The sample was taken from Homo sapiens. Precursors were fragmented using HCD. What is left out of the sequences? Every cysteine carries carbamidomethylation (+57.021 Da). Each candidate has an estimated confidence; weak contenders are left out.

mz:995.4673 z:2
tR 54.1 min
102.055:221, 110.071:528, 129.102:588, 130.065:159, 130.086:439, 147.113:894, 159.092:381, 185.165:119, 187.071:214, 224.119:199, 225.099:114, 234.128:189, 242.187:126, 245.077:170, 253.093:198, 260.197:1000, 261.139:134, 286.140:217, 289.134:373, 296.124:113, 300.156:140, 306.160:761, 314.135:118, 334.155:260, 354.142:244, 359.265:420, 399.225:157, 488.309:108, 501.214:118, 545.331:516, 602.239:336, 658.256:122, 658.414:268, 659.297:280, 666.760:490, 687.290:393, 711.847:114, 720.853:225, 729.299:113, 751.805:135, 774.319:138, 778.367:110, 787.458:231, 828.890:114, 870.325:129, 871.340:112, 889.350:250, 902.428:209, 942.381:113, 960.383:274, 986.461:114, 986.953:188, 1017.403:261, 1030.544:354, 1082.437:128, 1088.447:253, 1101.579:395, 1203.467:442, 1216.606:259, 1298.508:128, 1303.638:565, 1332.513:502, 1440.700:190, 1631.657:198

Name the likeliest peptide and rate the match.
1. WFTDHSDAGADELGEVIK - 99%

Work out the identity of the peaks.
ion	m/z
y2	260.197
y1	147.113
a2	306.160
y1-18	129.102
y13	1303.638
H immonium	110.071
y5	545.331
b12	1332.513
b12(2+)	666.760
b11	1203.467
y1-17	130.086
y3	359.265
y11	1101.579
b5	687.290
W immonium	159.092
y10	1030.544
b11(2+)	602.239
a5	659.297
b8	960.383
y6	658.414
b9	1017.403
b2	334.155
y12	1216.606
b10	1088.447
b7	889.350
int(TDH)	354.142
y7	787.458
y14(2+)	720.853
E immonium	102.055
int(GEV)	286.140
int(DA)	187.071
y17(2+)	902.428
int(DH)	253.093
b15	1631.657
y14	1440.700
precursor-17(2+)	986.953
int(DE)	245.077
int(LGEV)	399.225
int(ELG)	300.156
b6	774.319
b14(2+)	751.805
y2-18	242.187
y14-18(2+)	711.847
int(HS)	225.099
precursor-18(2+)	986.461
y16(2+)	828.890
b8-18	942.381
b7-18	871.340
y15(2+)	778.367
y4	488.309

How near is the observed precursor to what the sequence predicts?
The deviation from the calculated m/z of 995.4631 is +4.3 ppm.

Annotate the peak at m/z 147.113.
The peak at m/z 147.113 is assigned to y1, which represents the last residue (K), charge 1+.

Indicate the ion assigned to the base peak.
m/z 260.197 corresponds to y2, i.e. the last 2 residues (IK), charge 1+.